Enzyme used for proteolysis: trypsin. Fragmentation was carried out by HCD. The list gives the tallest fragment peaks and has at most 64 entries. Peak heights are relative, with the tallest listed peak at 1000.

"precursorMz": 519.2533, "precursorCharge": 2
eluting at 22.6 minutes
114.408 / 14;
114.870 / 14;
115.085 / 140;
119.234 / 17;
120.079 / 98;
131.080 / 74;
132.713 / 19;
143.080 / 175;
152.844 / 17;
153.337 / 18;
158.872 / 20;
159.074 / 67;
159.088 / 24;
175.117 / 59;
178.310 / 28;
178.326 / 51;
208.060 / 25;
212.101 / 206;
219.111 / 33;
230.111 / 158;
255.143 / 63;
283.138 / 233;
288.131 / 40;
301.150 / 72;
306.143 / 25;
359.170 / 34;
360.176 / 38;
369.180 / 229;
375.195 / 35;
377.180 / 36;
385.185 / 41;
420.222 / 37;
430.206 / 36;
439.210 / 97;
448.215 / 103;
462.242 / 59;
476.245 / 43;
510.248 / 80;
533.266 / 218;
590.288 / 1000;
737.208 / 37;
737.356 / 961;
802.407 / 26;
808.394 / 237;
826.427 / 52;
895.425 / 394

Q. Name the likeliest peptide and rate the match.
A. AASAFGGTAER (confidence 99%)

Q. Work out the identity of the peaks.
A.
m/z 590.288: y6
m/z 737.356: y7
m/z 895.425: y9
m/z 808.394: y8
m/z 283.138: b4-H2O
m/z 369.180: y7²⁺
m/z 533.266: y5
m/z 212.101: b3-H2O
m/z 143.080: b2
m/z 230.111: b3
m/z 115.085: a2
m/z 448.215: b5
m/z 120.079: immonium F
m/z 439.210: y9-H2O²⁺
m/z 510.248: p-H2O²⁺
m/z 131.080: AS-CO internal
m/z 301.150: b4
m/z 159.074: AS internal
m/z 175.117: y1
m/z 476.245: y4
m/z 288.131: SAF-H2O internal
m/z 360.176: y7-H2O²⁺
m/z 420.222: a5
m/z 430.206: b5-H2O
m/z 377.180: ASAF internal
m/z 375.195: y3
m/z 219.111: AF internal
m/z 306.143: SAF internal

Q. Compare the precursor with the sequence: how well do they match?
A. m/z calculated: 519.2542. Resulting error: -1.7 ppm.

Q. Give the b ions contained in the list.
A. b2, b3, b4 and b5.